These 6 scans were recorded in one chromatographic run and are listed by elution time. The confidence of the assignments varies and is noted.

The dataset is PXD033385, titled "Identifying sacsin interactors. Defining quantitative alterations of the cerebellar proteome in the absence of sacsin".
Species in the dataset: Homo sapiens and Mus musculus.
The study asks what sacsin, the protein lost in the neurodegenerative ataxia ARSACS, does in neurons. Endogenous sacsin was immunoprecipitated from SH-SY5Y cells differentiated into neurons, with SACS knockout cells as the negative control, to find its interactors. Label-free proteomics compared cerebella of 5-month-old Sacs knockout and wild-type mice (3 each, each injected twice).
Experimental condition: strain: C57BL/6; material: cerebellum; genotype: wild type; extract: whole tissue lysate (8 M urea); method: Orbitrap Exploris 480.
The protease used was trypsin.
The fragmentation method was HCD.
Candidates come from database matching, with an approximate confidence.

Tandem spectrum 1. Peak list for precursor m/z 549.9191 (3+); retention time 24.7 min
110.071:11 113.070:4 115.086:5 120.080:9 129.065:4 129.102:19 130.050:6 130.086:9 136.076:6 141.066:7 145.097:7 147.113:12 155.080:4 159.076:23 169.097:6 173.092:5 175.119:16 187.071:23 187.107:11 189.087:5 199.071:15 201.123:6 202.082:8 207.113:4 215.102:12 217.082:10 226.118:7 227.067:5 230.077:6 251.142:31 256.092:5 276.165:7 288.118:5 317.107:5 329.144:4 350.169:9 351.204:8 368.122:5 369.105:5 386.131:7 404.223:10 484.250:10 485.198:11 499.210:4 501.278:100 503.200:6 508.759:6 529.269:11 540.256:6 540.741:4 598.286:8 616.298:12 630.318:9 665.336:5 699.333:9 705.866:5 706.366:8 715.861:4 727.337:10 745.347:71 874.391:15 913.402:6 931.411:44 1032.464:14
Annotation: 175.119 [y1 +R], 276.165 [y2 +T], 404.223 [y3 +Q], 501.278 [y4 +P], 251.142 [y4^2+], 630.318 [y5 +E], 745.347 [y6 +S[Formyl]], 874.391 [y7 +E], 931.411 [y8 +G], 1032.464 [y9 +T], 215.102 [b2 +VD], 329.144 [b3 +N], 503.200 [b5 +SS], 616.298 [b6 +L], 484.250 [y4-NH3], 727.337 [y6-H2O], 913.402 [y8-H2O], 485.198 [b5-H2O], 598.286 [b6-H2O], 699.333 [b7-H2O], 187.107 [a2], 141.066 [int(TG-H2O)], 159.076 [int(TG)], 187.071 [int(GE)], 201.123 [int(SL)], 202.082 [int(NS)], 226.118 [int(PQ)], 230.077 [int(DN)], 288.118 [int(TGE)], 317.107 [int(DNS)]
Possible identities:
  VDNSSLTGES[Formyl]EPQTR, 90%
Calculated mass: 1646.7384 Da
Neutral mass: 1646.735 Da

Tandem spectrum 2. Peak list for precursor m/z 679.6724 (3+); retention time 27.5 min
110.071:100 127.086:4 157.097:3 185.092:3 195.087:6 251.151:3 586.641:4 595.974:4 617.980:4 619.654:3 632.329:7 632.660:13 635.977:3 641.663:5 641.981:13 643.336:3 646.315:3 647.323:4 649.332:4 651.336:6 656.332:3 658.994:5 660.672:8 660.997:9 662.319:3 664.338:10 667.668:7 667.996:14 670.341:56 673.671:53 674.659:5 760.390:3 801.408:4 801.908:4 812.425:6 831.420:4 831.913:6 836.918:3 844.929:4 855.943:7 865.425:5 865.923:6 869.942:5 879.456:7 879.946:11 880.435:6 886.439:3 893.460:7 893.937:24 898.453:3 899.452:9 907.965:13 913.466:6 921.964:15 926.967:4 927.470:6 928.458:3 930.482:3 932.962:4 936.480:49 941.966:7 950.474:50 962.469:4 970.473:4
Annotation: no assignments
Possible identities: unknown
Neutral mass: 2035.995 Da

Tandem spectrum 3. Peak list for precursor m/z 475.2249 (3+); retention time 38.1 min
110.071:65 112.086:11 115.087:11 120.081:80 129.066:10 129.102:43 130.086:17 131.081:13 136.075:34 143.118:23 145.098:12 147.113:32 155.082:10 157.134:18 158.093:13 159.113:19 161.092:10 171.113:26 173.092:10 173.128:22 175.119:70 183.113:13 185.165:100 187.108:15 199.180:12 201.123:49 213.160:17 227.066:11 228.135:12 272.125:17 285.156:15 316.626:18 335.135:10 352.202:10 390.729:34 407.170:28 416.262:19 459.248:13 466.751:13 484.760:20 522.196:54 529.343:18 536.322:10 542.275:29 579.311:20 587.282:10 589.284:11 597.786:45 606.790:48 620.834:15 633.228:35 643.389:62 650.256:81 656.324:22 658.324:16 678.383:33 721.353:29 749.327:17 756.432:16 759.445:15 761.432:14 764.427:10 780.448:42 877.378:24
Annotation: 175.119 [y1 +R], 407.170 [y3 +CE], 522.196 [y4 +D], 650.256 [y5 +Q], 749.327 [y6 +V], 877.378 [y8 +GA], 171.113 [b2 +LG], 285.156 [b3 +N], 158.093 [y1-NH3], 633.228 [y5-NH3], 316.626 [y5-H2O^2+], 587.282 [b6-NH3], 658.324 [b7-NH3], 143.118 [a2], 228.135 [int(VGA)], 335.135 [int(GNY)], 112.086 [imm(R-NH3)], 136.075 [imm(Y)]
Possible identities:
  LGNYVGAVQDCER, 99%
Calculated mass: 1422.6562 Da
Protein match: Small glutamine-rich tetratricopeptide repeat-containing protein alpha (Sgta, Q8BJU0)
Location: 139-151
Species: Mus musculus
Neutral mass: 1422.653 Da

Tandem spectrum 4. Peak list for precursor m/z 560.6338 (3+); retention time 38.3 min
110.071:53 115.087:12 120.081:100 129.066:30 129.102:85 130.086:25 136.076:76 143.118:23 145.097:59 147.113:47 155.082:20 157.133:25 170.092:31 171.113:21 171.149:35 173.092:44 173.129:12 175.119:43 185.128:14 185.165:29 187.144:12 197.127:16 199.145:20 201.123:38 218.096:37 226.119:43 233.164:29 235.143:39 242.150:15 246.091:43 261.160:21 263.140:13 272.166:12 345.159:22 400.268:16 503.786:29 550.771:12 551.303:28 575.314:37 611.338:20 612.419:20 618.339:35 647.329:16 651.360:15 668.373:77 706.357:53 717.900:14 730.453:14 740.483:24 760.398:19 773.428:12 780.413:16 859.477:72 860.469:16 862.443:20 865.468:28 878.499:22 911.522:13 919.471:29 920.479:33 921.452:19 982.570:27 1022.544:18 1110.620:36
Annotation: 147.113 [y1 +K], 911.522 [y8], 982.570 [y9 +A], 1110.620 [y10 +Q], 668.373 [y12^2+ +PQ], 717.900 [y13^2+ +V], 246.091 [b2 +NM], 345.159 [b3 +V], 129.102 [y1-H2O], 130.086 [y1-NH3], 611.338 [y11-NH3^2+], 218.096 [a2]
Possible identities:
  NMVPQQALVIRD[Dehydrated]GEK, 20%
  NMVPQQALVIRDGE[Dehydrated]K, 15%
  other, 65%
Too few site-determining ions to place the modification firmly.
Neutral mass: 1678.880 Da

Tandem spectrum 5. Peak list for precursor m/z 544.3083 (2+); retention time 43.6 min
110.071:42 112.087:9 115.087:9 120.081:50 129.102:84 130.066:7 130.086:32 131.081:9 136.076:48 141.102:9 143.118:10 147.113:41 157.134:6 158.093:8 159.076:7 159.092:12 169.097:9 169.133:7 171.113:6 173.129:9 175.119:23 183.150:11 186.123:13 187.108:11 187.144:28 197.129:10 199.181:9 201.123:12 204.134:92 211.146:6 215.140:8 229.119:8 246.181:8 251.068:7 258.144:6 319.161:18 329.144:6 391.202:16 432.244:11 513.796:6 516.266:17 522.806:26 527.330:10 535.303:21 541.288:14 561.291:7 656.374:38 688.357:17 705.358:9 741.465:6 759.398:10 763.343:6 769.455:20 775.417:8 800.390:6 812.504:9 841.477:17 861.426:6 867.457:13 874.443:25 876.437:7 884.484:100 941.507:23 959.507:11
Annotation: 147.113 [y1 +K], 204.134 [y2 +G], 319.161 [y3 +D], 432.244 [y4 +L], 561.291 [y5 +E], 775.417 [y7 +TI], 527.330 [b4], 656.374 [b5 +E], 769.455 [b6 +L], 884.484 [b7 +D], 941.507 [b8 +G], 130.086 [y1-NH3], 186.123 [y2-H2O], 187.108 [y2-NH3], 867.457 [b7-NH3], 129.102 [a1], 741.465 [a6], 535.303 [parent-H2O^2+], 187.144 [int(TI-CO)], 197.129 [int(TI-H2O)], 201.123 [int(LD-CO)], 215.140 [int(TI)], 229.119 [int(LD)], 112.087 [imm(R-NH3)]
Possible identities:
  [Carbamyl]-IRTIELDGK, 80%
  other, 20%
Neutral mass: 1086.602 Da

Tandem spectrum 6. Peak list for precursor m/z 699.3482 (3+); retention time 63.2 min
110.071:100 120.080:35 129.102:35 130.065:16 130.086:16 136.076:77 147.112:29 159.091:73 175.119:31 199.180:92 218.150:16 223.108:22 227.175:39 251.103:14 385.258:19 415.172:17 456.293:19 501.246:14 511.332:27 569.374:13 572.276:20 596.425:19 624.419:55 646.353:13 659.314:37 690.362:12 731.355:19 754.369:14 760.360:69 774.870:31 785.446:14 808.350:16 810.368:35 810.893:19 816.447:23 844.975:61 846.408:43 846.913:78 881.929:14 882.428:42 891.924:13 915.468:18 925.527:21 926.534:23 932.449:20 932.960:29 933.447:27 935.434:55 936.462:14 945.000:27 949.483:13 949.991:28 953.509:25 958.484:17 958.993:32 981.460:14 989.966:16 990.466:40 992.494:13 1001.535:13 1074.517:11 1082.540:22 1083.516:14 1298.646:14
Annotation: 147.112 [y1 +K], 218.150 [y2 +A], 816.447 [y8], 953.509 [y9 +H], 1082.540 [y10 +E], 1298.646 [y12 +CI], 731.355 [y13^2+ +Y], 774.870 [y14^2+ +S], 891.924 [y16^2+ +YA], 935.434 [y17^2+ +S], 227.175 [b2 +LL], 129.102 [y1-H2O], 130.086 [y1-NH3], 199.180 [a2], 110.071 [imm(H)], 136.076 [imm(Y)]
Possible identities:
  LLSYASYCIEHGDLELAAK, 99%
Calculated mass: 2095.0296 Da
Neutral mass: 2095.023 Da